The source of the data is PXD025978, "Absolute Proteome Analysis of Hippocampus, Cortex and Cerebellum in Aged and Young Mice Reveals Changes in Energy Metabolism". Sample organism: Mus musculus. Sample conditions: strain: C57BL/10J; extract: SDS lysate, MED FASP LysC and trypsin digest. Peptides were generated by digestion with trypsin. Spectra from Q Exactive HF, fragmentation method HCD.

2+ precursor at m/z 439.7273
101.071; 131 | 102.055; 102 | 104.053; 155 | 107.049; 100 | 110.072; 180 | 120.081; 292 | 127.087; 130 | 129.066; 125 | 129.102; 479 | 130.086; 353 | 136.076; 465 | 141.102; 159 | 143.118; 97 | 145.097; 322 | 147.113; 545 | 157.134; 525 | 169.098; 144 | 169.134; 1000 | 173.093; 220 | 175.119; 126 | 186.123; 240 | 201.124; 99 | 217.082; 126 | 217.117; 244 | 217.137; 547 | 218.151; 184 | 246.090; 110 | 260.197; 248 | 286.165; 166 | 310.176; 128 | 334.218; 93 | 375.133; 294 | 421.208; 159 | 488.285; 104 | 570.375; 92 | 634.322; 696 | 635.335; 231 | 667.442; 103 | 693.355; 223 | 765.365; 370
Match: LMGGMEIK
Confidence in the match: confident, 99%
Modifications: none
Calculated monoisotopic mass: 877.4401 Da
Matched intensity: 39%
Bonds covered: 4 of 7
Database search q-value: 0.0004
Protein match: Protein OSCP1 (Oscp1, Q8BHW2)
Position in protein: 292-299
Order not shown by the fragments: G3-E6
Identified fragments: {"147.11": "y(1)", "260.20": "y(2)", "634.32": "y(6)", "765.37": "y(7)", "129.10": "y(1)-H2O", "130.09": "y(1)-NH3", "217.14": "a(2)", "246.09": "int MGG", "375.13": "int GGME", "102.06": "E immonium", "104.05": "M immonium"}